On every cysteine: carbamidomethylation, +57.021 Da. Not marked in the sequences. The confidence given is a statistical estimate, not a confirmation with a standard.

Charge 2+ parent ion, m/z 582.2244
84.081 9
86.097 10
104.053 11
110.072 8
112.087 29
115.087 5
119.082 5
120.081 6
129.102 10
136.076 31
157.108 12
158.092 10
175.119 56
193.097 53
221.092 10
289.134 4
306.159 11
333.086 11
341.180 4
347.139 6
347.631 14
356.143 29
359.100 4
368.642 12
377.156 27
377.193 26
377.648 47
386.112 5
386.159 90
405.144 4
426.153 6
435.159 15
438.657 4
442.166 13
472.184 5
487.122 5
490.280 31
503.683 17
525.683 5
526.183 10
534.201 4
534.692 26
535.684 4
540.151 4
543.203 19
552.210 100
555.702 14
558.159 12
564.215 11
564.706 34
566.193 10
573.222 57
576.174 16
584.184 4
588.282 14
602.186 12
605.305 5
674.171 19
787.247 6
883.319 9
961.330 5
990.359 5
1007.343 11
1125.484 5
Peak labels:
573.22  precursor-18(2+)
175.12  y_1
136.08  immonium Y
112.09  immonium R-17
377.19  y_3
588.28  b_5-17
157.11  y_1-18
306.16  y_2
104.05  immonium M
1007.34  y_8
86.10  immonium L/I
158.09  y_1-17
787.25  b_6
605.31  b_5
289.13  y_2-17
Best match: RDGYLEAMR and an iron(III) ion in place of three protons (+52.911 Da), position not fixed by the fragments - very likely
Taxon: Caulobacter vibrioides

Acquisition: The sample derives from Caulobacter vibrioides. The sample: strain: NA1000 derivative; material: cells; extract: anti-FLAG co-immunoprecipitation after formaldehyde crosslinking. Cleavage enzyme: trypsin. MS instrument: Q Exactive Plus | fragmentation: HCD.